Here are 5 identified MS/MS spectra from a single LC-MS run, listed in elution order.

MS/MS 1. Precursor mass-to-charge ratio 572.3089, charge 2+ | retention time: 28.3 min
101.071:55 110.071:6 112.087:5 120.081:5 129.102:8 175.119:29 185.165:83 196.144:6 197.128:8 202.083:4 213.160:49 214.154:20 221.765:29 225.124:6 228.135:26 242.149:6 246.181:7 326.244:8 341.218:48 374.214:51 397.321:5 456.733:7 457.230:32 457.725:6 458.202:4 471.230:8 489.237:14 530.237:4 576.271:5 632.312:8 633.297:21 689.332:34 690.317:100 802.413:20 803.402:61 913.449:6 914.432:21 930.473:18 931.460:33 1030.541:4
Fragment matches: 175.119: y(1) | 374.214: y(3) | 489.237: y(4) | 576.271: y(5) | 633.297: y(6) | 690.317: y(7) | 803.402: y(8) | 931.460: y(9) | 213.160: b(2) | 341.218: b(3) | 471.230: y(4)-H2O | 913.449: y(9)-H2O | 914.432: y(9)-NH3 | 457.230: y(9)-H2O 2+ | 457.725: y(9)-NH3 2+ | 185.165: a(2) | 202.083: int(GGS) | 214.154: int(QL-CO) | 228.135: int(VQ) | 242.149: int(QL) | 101.071: immonium Q | 112.087: immonium R-NH3
Assignment: IVQLGGSN[Deamidated]AQR (confidence 0.95)
Protein: Tetratricopeptide repeat protein 38 (TTC38, Q5R3I4)

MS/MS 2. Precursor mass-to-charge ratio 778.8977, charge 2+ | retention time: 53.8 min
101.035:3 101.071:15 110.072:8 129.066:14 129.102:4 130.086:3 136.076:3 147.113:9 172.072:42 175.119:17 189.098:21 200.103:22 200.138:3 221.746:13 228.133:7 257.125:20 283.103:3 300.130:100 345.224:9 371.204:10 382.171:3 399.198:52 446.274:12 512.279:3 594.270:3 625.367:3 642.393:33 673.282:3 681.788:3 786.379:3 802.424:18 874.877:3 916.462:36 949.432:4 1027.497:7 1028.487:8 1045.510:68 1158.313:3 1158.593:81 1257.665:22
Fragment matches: 175.119: y(1) | 345.224: y(3) | 446.274: y(4) | 642.393: y(6) | 802.424: y(7) | 916.462: y(8) | 1045.510: y(9) | 1158.593: y(10) | 1257.665: y(11) | 101.035: b(1) | 172.072: b(2) | 300.130: b(3) | 399.198: b(4) | 512.279: b(5) | 625.367: y(6)-NH3 | 1027.497: y(9)-H2O | 1028.487: y(9)-NH3 | 283.103: b(3)-NH3 | 382.171: b(4)-NH3 | 371.204: a(4) | 200.103: int(AQ) | 200.138: int(QV-CO) | 228.133: int(QV) | 101.071: immonium Q
Assignment: [Carbamyl]-GAQVIENC[Carbamidomethyl]PVTGIR (confidence 0.99)
Protein: Sarcosine dehydrogenase, mitochondrial (SARDH, Q9UL12)

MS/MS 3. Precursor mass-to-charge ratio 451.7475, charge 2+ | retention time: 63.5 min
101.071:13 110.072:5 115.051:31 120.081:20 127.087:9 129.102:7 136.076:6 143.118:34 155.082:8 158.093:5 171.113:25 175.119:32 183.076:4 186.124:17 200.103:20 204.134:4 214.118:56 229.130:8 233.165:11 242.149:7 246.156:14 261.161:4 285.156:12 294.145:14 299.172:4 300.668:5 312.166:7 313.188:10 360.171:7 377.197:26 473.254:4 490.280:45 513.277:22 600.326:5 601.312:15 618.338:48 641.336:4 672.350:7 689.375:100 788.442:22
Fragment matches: 175.119: y(1) | 246.156: y(2) | 377.197: y(3) | 490.280: y(4) | 618.338: y(5) | 689.375: y(6) | 788.442: y(7) | 115.051: b(1) | 214.118: b(2) | 285.156: b(3) | 158.093: y(1)-NH3 | 229.130: y(2)-NH3 | 360.171: y(3)-NH3 | 473.254: y(4)-NH3 | 601.312: y(5)-NH3 | 672.350: y(6)-NH3 | 186.124: a(2) | 143.118: int(VA-CO) | 171.113: int(VA) | 200.103: int(AQ) | 242.149: int(QL) | 299.172: int(VAQ) | 313.188: int(AQL) | 101.071: immonium Q
Assignment: [Carbamyl]-AVAQLMAR (confidence 0.99)
Protein: 3-oxoacyl-[acyl-carrier-protein] reductase (CBR4, Q8N4T8)

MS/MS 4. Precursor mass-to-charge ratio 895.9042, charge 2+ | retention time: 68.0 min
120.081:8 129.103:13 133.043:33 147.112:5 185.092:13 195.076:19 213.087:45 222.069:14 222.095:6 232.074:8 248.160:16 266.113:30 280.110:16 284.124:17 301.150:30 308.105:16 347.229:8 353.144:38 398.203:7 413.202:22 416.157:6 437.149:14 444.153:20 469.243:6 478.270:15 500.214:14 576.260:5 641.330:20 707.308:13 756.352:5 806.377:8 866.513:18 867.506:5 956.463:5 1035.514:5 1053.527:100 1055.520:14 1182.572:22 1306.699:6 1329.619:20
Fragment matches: 147.112: y(1) | 248.160: y(2) | 347.229: y(3) | 478.270: y(4) | 641.330: y(5) | 756.352: y(6) | 956.463: y(8) | 1053.527: y(9) | 1182.572: y(10) | 1329.619: y(11) | 129.103: y(1)-H2O | 1035.514: y(9)-H2O | 213.087: b(2)-H2O | 284.124: b(3)-H2O | 444.153: b(4)-H2O | 185.092: int(PS) | 232.074: int(AC[Carbamidomethyl]) | 280.110: int(C[Carbamidomethyl]F-CO) | 308.105: int(C[Carbamidomethyl]F) | 413.202: int(PSLD) | 437.149: int(C[Carbamidomethyl]FE) | 707.308: int(PSLDYM) | 120.081: immonium F | 133.043: immonium C(cam)
Assignment: [Acetyl]-TSAC[Carbamidomethyl]FEPSLDYMVTK (confidence 0.99)
Protein: Carbamoyl-phosphate synthase [ammonia], mitochondrial (CPS1, P31327)

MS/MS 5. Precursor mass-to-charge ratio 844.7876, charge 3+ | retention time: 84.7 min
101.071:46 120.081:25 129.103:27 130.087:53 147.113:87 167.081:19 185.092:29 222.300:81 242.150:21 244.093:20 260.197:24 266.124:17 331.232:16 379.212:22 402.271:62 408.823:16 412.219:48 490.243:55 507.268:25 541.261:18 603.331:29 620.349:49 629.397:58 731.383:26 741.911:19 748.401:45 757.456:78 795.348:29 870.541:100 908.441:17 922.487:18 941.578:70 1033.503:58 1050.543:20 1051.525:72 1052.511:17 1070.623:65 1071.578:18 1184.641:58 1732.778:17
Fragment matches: 147.113: y(1) | 260.197: y(2) | 331.232: y(3) | 402.271: y(4) | 629.397: y(6) | 757.456: y(7) | 870.541: y(8) | 941.578: y(9) | 1070.623: y(10) | 741.911: y(14) 2+ | 266.124: b(2) | 379.212: b(3) | 507.268: b(4) | 620.349: b(5) | 748.401: b(6) | 922.487: b(8) | 1050.543: b(9) | 129.103: y(1)-H2O | 130.087: y(1)-NH3 | 490.243: b(4)-NH3 | 603.331: b(5)-NH3 | 731.383: b(6)-NH3 | 1033.503: b(9)-NH3 | 101.071: a(1) | 167.081: int(PS-H2O) | 185.092: int(PS) | 242.150: int(LQ)
Assignment: QHLQIQSSQPSLN[Deamidated]EAIQNLAAIK (confidence 0.90) or QHLQIQSSQ[Deamidated]PSLNEAIQNLAAIK (confidence 0.10)
Same sequence; the site is what is uncertain.
Protein: Glycine N-acyltransferase (GLYAT, Q6IB77)

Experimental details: The specimen is from Homo sapiens. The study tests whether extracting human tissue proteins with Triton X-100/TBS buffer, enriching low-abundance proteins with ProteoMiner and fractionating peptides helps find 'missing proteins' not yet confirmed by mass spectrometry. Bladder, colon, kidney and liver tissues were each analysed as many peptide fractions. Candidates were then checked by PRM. The sample: material: liver tissue; method: LC-MS/MS, Q Exactive HF. The protease used was trypsin. Peptides were fragmented with HCD.